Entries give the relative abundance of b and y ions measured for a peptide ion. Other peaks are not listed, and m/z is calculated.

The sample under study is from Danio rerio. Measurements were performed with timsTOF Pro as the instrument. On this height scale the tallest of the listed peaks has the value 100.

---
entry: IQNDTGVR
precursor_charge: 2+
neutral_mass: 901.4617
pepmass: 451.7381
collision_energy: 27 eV
msms:
  242.150: 22  # b2
  274.187: 24  # y2
  331.209: 14  # y3
  432.257: 100  # y4
  471.220: 5  # b4
  547.283: 19  # y5
  629.289: 5  # b6
  661.326: 15  # y6
  728.357: 34  # b7
  789.385: 58  # y7

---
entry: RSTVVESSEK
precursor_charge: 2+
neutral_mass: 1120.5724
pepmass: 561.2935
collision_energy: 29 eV
msms:
  276.155: 10  # y2
  345.188: 26  # b3
  363.187: 49  # y3
  444.257: 76  # b4
  450.219: 61  # y4
  543.325: 66  # b5
  579.262: 23  # y5
  672.367: 100  # b6
  678.330: 34  # y6
  759.400: 41  # b7
  777.399: 43  # y7
  846.432: 52  # b8
  878.447: 35  # y8
  965.479: 11  # y9
  975.474: 38  # b9

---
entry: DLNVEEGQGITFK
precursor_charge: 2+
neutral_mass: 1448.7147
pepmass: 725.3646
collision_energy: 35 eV
msms:
  229.118: 81  # b2
  294.181: 84  # y2
  343.161: 100  # b3
  395.229: 63  # y3
  442.230: 76  # b4
  508.313: 70  # y4
  565.334: 36  # y5
  571.272: 70  # b5
  693.393: 65  # y6
  700.315: 14  # b6
  750.414: 35  # y7
  879.457: 30  # y8
  942.416: 33  # b9
  1008.500: 22  # y9
  1107.568: 75  # y10
  1221.611: 43  # y11